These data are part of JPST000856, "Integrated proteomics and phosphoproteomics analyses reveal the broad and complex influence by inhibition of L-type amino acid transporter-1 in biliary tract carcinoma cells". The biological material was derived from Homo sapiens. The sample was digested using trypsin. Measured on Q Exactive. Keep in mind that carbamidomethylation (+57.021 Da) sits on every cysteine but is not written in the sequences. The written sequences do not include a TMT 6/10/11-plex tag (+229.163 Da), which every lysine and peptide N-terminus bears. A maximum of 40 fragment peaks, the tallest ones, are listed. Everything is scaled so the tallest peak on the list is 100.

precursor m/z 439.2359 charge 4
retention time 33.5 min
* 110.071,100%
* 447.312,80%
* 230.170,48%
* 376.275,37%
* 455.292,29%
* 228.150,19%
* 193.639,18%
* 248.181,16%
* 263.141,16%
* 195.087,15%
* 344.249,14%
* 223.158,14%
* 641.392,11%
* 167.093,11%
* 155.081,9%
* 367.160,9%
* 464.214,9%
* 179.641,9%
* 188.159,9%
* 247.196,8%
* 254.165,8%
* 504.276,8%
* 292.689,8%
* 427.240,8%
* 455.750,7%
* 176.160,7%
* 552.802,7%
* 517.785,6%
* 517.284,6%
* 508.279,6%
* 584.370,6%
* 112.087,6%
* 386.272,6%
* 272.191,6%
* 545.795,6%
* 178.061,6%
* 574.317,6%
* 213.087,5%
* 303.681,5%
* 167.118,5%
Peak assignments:
| m/z | ion |
|---|---|
| 376.275 | y1 |
| 447.312 | y2 |
| 584.370 | y3 |
| 292.689 | y3^2 |
| 641.392 | y4 |
| 427.240 | y6^2 |
| 455.750 | y7^2 |
| 504.276 | y8^2 |
| 552.802 | y9^2 |
| 386.272 | b1 |
| 193.639 | b1^2 |
| 455.292 | b2-H3PO4 |
| 228.150 | b2-H3PO4^2 |
| 508.279 | b8-H3PO4^2 |
| 155.081 | internal-PG |
| 167.093 | internal-GH-CO |
| 195.087 | internal-GH |
| 213.087 | internal-PD |
| 367.160 | internal-PGPD |
| 464.214 | internal-PPGPD |
| 110.071 | imm(H) |
| 112.087 | imm(R-NH3) |
| 230.170 | intact tag |
Suggested sequence: RS(ph)PPPGPDGHAK
Conf.: 0.99
Calculated mass: 1752.9078 Da
Matched intensity: 76%
Neutral mass: 1752.914 Da